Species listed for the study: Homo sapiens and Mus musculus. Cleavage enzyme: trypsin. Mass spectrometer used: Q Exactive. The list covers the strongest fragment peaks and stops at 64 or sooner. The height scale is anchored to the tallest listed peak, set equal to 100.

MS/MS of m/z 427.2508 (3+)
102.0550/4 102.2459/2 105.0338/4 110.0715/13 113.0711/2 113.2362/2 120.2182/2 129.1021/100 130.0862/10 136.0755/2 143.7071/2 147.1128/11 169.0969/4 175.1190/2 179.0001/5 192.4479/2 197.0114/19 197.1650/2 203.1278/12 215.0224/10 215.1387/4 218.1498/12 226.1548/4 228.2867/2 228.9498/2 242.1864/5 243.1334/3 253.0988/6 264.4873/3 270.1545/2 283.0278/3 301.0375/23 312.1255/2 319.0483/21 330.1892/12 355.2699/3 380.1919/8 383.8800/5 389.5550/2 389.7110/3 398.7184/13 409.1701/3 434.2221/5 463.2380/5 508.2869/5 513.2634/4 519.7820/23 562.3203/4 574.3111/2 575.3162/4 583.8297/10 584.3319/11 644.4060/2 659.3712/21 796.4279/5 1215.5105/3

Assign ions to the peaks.
147.1128: y_1+
218.1498: y_2+
434.2221: y_4+
562.3203: y_5+
659.3712: y_6+
330.1892: y_6++
796.4279: y_7+
398.7184: y_7++
463.2380: y_8++
519.7820: y_9++
583.8297: y_10++
389.5550: y_10+++
242.1864: b_2+
355.2699: b_3+
129.1021: y_1-H2O+
130.0862: y_1-NH3+
389.7110: y_7-H2O++
575.3162: y_10-NH3++
380.1919: LEH internal
508.2869: KLEH internal
513.2634: PKSEA internal
102.0550: imm E
110.0715: imm H
584.3319: y_10++ isotope

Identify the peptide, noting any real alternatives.
LKLEHPKSEAK, secure